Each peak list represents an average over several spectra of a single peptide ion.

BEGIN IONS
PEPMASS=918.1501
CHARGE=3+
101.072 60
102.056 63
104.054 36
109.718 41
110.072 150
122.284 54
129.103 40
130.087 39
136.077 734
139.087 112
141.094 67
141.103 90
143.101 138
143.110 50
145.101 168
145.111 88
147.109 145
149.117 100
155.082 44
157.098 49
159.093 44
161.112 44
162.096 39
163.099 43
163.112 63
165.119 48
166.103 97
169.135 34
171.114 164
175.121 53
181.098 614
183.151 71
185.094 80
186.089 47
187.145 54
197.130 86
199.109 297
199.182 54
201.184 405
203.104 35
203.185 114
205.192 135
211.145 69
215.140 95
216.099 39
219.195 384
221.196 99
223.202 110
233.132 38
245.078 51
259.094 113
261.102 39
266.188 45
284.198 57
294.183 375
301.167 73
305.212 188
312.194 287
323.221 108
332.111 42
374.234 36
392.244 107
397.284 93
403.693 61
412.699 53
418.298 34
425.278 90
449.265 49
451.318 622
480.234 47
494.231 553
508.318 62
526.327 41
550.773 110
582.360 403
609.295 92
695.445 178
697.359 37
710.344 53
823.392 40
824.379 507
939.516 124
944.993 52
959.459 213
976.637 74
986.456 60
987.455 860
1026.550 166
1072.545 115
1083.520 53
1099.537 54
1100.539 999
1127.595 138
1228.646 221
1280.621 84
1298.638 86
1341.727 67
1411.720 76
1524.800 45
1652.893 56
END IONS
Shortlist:
1. [iTRAQ8plex]-SGC[Carbamidomethyl]TNYLPTLITTSDELMK[iTRAQ8plex]: 0.99
Elemental formula: C105[13C]14H198N28[15N]2O39S2
Matched intensity: 63%
Organism: Escherichia coli
Peak identities:
- 102.06: Imm-E
- 104.05: Imm-M
- 136.08: Imm-Y
- 171.11: internal PT-CO
- 181.10: internal PT-H2O
- 183.15: internal LP-CO
- 185.09: internal TT-H2O
- 187.15: internal TL-CO
- 197.13: internal TL-H2O
- 199.11: internal PT
- 203.10: internal TT
- 211.15: internal LP
- 215.14: internal TL
- 216.10: internal TN
- 245.08: internal DE
- 294.18: internal LPT-H2O
- 305.21: cleaved tag
- 312.19: internal LPT
- 332.11: internal SDE
- 392.24: b1
- 425.28: internal LPTL
- 449.27: b2
- 451.32: y1
- 526.33: internal PTLIT
- 582.36: y2
- 609.30: b3
- 695.45: y3
- 710.34: b4
- 824.38: b5
- 939.52: y5
- 959.46: a6
- 987.46: b6
- 1026.55: y6
- 1072.55: a7
- 1083.52: b7-NH3
- 1100.54: b7
- 1127.60: y7
- 1228.65: y8
- 1280.62: b9-H2O
- 1298.64: b9
- 1341.73: y9
- 1411.72: b10
- 1524.80: b11
- 1652.89: y12

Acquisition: The sample derives from Escherichia coli. MS/MS fragmentation: HCD.